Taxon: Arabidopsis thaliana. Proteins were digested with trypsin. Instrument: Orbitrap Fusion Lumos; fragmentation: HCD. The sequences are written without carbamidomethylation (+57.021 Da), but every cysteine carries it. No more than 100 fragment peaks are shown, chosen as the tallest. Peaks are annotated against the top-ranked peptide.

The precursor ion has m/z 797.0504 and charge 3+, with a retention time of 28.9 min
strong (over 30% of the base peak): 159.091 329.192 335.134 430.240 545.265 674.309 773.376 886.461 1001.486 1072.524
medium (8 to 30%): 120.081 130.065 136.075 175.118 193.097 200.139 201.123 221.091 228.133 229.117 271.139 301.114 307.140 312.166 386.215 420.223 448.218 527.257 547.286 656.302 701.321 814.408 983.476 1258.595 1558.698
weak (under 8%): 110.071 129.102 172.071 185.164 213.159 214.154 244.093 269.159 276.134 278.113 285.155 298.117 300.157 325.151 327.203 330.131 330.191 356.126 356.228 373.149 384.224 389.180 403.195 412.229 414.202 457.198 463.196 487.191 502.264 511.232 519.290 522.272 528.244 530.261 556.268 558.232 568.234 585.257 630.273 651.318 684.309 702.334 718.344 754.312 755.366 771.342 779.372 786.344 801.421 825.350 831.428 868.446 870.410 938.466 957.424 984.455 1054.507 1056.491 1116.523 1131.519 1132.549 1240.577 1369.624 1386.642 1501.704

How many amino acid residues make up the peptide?
A total of 22 residues.

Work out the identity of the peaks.
  674.309 y6
  430.240 y4
  773.376 y7
  335.134 b3
  1001.486 y9
  1072.524 y10
  329.192 y3
  159.091 Imm-W
  545.265 y5
  886.461 y8
  193.097 a2
  448.218 b4
  312.166 y3-NH3
  221.091 b2
  656.302 y6-H2O
  1258.595 y11
  420.223 a4
  200.139 int NI-CO
  136.075 Imm-Y
  175.118 y1
  814.408 b8-NH3
  547.286 b5
  228.133 int NI
  701.321 b7-NH3
  229.117 int DL
  1558.698 y14
  271.139 int VGN
  201.123 int DL-CO
  983.476 y9-H2O
  307.140 a3
  301.114 int GDQ
  527.257 y5-H2O
  1054.507 y10-H2O
  831.428 b8
  278.113 int YN
  373.149 int WAD
  384.224 int NIVG
  412.229 y4-H2O
  984.455 y9-NH3
  172.071 int GN
  755.366 y7-H2O
  530.261 b5-NH3
  244.093 int DQ
  519.290 a5
  285.155 int GNI
  185.164 int IV-CO
  213.159 int IV
  718.344 b7
  327.203 int NIV
  868.446 y8-H2O
  771.342 y14-NH3++
  528.244 y5-NH3
  1369.624 y12-NH3
  300.157 int ADL
  487.191 int GDQW

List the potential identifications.
1. GYNIVGNIGDQWADLVEDTPGR - 99%

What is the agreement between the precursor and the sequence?
Theoretical m/z 797.0521; mass error -2.2 ppm.

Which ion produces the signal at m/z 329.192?
The signal at m/z 329.192 corresponds to y3, namely the last 3 residues (PGR), charge 1+.

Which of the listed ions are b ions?
b2, b3, b4, b5, b7 and b8.